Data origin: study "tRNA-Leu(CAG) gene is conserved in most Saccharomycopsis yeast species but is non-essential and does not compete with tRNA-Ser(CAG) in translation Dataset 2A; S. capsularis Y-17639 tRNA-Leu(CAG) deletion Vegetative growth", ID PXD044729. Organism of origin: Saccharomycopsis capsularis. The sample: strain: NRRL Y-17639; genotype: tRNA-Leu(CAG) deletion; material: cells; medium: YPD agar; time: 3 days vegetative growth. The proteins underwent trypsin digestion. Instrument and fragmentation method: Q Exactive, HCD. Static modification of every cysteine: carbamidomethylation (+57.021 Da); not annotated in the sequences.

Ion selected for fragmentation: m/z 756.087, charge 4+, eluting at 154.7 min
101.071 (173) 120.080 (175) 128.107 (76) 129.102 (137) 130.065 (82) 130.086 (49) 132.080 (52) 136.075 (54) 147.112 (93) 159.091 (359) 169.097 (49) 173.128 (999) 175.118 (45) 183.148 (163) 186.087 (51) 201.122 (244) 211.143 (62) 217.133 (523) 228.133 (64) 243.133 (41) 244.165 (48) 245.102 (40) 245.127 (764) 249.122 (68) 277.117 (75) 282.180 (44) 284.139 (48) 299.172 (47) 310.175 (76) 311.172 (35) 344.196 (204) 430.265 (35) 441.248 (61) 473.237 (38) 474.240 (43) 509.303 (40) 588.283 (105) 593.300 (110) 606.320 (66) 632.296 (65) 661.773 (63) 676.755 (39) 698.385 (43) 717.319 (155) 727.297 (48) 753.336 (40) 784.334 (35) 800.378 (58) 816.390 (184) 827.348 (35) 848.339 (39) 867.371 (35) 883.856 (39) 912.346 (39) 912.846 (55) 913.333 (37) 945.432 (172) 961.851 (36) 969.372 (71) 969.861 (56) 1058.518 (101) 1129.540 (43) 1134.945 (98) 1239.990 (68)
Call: TVPFVPISGWNGDNMIEASTNCPWYK, carrying a potassium ion in place of a proton (+37.956 Da) at an undetermined site
ID confidence: possible
Observed mass: 3020.319 Da
Peaks accounted for:
120.080 Imm-F
129.102 y1-H2O
130.086 y1-NH3
136.075 Imm-Y
147.112 y1
159.091 Imm-W
173.128 a2
201.122 b2
310.175 y2
344.196 VPF internal
441.248 PFVP internal
593.300 y4
753.336 y5
867.371 y6
883.856 y14 2+
912.346 y15 2+
912.846 y15 2+ 13C
969.372 y16 2+